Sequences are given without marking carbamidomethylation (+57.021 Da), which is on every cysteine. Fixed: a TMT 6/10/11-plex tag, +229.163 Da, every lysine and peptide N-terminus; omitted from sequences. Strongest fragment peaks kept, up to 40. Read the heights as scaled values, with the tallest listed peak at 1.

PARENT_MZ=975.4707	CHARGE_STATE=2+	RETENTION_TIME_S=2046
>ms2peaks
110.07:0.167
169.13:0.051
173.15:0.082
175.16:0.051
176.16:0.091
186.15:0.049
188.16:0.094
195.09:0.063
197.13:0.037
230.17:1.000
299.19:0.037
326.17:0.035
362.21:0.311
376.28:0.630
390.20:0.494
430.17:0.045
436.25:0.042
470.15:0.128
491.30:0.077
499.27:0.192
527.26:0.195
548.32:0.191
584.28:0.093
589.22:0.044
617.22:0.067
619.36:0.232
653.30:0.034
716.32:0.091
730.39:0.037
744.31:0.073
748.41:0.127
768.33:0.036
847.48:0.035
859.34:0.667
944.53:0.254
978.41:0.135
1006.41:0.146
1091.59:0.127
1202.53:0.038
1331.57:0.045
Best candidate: CHGCDFPVEAGDK
Match confidence: very high
Theoretical neutral mass: 1948.9177 Da | Matched intensity: 89% | Backbone bonds with an ion: 12 of 12 | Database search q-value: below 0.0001 | Protein's organism: Mus musculus | Order taken from the database: none
Annotation:
110.07  Imm-H
169.13  int. PV-CO
195.09  int. HG
197.13  int. PV
230.17  cleaved tag
326.17  int. PVE
362.21  a1
376.28  y1
390.20  b1
470.15  int. HGCD
491.30  y2
499.27  a2
527.26  b2
548.32  y3
584.28  b3
619.36  y4
716.32  a4
730.39  y5-H2O
744.31  b4
748.41  y5
847.48  y6
859.34  b5
944.53  y7
978.41  a6
1006.41  b6
1091.59  y8
1202.53  b8
1331.57  b9

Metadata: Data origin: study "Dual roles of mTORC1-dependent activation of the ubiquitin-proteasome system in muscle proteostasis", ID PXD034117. Organism of origin: Mus musculus. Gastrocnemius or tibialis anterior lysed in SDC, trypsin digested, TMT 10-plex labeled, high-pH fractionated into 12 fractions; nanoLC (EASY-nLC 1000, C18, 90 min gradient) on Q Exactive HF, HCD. Experimental condition: material: skeletal muscle. Protease: trypsin. The spectra were recorded on Q Exactive HF.